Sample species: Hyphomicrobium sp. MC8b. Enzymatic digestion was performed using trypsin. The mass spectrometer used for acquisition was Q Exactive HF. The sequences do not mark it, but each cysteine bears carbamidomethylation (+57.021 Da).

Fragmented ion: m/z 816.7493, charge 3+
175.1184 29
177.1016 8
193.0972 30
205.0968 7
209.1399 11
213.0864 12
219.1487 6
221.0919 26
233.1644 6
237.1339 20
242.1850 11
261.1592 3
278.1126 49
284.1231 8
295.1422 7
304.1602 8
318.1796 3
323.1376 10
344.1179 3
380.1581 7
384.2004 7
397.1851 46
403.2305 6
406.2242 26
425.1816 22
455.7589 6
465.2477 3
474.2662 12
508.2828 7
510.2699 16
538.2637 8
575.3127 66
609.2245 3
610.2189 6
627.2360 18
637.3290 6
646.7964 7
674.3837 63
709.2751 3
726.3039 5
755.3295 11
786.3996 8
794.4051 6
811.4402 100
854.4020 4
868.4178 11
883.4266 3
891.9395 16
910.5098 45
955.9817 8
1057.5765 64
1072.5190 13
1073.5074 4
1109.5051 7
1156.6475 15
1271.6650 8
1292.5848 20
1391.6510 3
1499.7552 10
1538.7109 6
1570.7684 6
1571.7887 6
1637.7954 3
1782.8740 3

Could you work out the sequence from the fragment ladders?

Precursor at m/z 816.7493 and 3+, hence neutral mass 2447.226 Da.

In the y series, reading runs from the C-terminus and begins at water plus a proton (19.018):
y1 175.1184: +156.1006 = R
y2 304.1602: +129.0418 = E
y3 403.2305: +99.0703 = V
y4 474.2662: +71.0357 = A
y5 575.3127: +101.0465 = T
y6 674.3837: +99.0710 = V
y7 811.4402: +137.0565 = H
y8 910.5098: +99.0696 = V
y9 1057.5765: +147.0667 = F
y10 1156.6475: +99.0710 = V
y11 1271.6650: +115.0175 = D
y? 1499.7552: +228.0902 = a gap that fits M + P, or N + N (order open)
y? 1782.8740: +283.1188 = a gap that fits P + W (order open)
How far from the last y ion to MH+? 665.36 = unidentified residues

b ladder (N-terminus first), start = proton (1.007):
b2 221.0919: +220.0846 = a gap that fits G + Y (order open)
b3 278.1126: +57.0207 = G
b4 425.1816: +147.0690 = F
b5 538.2637: +113.0821 = L/I
b? 1292.5848: +754.3211 = unidentified residues
b? 1391.6510: +99.0662 = V
b? 1538.7109: +147.0599 = F
b? 1637.7954: +99.0845 = V

Between the cleavages of b 538.2637 and y 1782.8740, by the precursor mass: 128.10 = K

Together the steps give [220.0846]GFLK[283.1188][228.0902]DVFVHVTAVER, with each open stretch written as its mass. L stands for leucine or isoleucine, which have the same mass.

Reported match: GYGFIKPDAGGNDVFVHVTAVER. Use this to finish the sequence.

- GY: calculated 220.085, observed 220.0846
- PDA: calculated 283.117, observed 283.1188
- GGN: calculated 228.086, observed 228.0902
Total: 2447.223 Da calculated, 2447.226 Da from the precursor.

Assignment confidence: almost certain, 99%
Annotated peaks:
811.44  y7
575.31  y5
1057.58  y9
674.38  y6
278.11  b3
397.19  a4
910.51  y8
193.10  a2
175.12  y1
221.09  b2
406.22  y7(2+)
425.18  b4
237.13  int(VH)
1292.58  b13
510.27  a5
891.94  y17(2+)
1156.65  y10
213.09  int(PD)
474.27  y4
209.14  int(VH-28)
242.19  int(IK)
1499.76  y14
177.10  int(GF-28)
538.26  b5
304.16  y2
955.98  y18(2+)
1271.67  y11
284.12  int(PDA)
205.10  int(GF)
384.20  int(FVH)
646.80  b13(2+)
455.76  y8(2+)
794.41  y7-17
233.16  int(FI-28)
1538.71  b15
403.23  y3
344.12  int(GGND)
261.16  int(FI)
883.43  y17-17(2+)
1637.80  b16
318.18  int(GFI)
1391.65  b14
1782.87  y17